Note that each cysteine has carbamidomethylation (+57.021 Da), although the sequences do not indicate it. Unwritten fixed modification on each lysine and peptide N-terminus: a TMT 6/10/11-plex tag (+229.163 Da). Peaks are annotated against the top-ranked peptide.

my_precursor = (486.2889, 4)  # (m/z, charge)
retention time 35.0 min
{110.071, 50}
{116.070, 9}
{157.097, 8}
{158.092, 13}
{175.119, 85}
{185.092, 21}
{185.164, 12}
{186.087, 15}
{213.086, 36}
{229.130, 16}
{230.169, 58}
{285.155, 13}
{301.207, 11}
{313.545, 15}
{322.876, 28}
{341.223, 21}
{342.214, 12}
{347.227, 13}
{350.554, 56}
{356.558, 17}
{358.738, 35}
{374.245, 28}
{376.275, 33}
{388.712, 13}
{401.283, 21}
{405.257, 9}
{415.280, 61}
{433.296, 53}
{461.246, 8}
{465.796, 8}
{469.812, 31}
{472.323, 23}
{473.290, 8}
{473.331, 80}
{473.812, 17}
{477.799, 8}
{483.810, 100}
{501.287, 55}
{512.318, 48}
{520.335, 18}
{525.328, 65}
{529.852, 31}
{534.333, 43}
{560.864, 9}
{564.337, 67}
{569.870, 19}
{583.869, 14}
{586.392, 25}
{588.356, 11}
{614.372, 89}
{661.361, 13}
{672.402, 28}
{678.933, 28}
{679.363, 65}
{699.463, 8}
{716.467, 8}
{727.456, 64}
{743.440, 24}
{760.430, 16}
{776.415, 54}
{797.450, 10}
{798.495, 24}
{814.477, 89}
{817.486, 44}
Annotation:
y1 376.275
y2 433.296
y3 564.337
y4 679.363
y5 776.415
y5²⁺ 388.712
b2 716.467
b2²⁺ 358.738
b3²⁺ 415.280
b4²⁺ 483.810
b4³⁺ 322.876
b5²⁺ 534.333
b5³⁺ 356.558
b6²⁺ 583.869
b5-H2O²⁺ 525.328
Imm-H 110.071
intact tag 230.169
Interpretation: KEIHTVPDMGK
Match confidence: confident
Monoisotopic mass: 1941.1326 Da | Share of listed intensity explained: 38% | Backbone bonds with an ion: 9 of 10 | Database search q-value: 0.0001 | Organism: Mus musculus

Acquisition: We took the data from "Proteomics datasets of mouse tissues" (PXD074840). This one is from Mus musculus. Sample details: strain: C57BL/6N; sex: male and female mixed in TMT set. Enzyme: trypsin. The mass spectrometer used was Orbitrap Exploris 240, with HCD as the fragmentation method.